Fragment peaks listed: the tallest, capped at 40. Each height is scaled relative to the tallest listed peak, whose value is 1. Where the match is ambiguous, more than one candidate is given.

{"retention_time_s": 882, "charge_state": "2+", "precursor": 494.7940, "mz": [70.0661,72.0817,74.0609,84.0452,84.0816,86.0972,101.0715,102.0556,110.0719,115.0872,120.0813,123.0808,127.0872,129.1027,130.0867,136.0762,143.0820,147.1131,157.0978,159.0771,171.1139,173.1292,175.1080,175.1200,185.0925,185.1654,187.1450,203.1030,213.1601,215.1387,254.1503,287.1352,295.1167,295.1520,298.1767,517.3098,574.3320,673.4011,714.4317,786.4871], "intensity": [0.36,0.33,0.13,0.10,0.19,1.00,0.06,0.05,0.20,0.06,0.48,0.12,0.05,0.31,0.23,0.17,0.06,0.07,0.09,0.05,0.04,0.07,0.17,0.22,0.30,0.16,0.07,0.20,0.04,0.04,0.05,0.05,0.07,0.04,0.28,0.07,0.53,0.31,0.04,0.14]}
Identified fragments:
86.0972,Imm-L/I
574.3320,y6
72.0817,Imm-V
129.1027,internal-VG-CO
673.4011,y7
185.0925,b2-H2O
298.1767,b3-H2O
175.1200,y1
203.1030,b2
175.1080,a2
185.1654,internal-LV-CO
786.4871,y8
74.0609,a1
157.0978,internal-VG
517.3098,y5
187.1450,internal-TL-CO
159.0771,internal-GT
287.1352,internal-GGTA
213.1601,internal-LV
215.1387,internal-TL
Proposed peptide: TTLVGGTAIR, 99%
Modified residues: none; Theoretical neutral mass: 987.5713 Da; Matched intensity: 64%; Bonds covered: 5 of 9; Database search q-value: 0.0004; Source protein: Uncharacterized protein (NITMOv2_1019, A0A0K2G909); Position in protein: 79-88; Measured neutral mass: 987.573 Da; Residues the ladder does not order: G6-I9

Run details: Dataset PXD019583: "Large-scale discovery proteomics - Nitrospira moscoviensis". The sample analysed here came from Nitrospira moscoviensis. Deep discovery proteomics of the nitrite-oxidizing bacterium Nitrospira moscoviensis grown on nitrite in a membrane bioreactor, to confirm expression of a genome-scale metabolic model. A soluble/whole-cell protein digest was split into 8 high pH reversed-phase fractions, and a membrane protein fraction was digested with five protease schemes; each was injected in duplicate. Sample conditions: strain: M-1; genome: NZ_CP011801.1; material: cells; medium: NOB mineral salts medium with nitrite; setting: membrane bioreactor, steady state; extract: membrane protein fraction (DDM solubilised). Proteolytic enzyme: trypsin. Acquisition instrument: Q Exactive.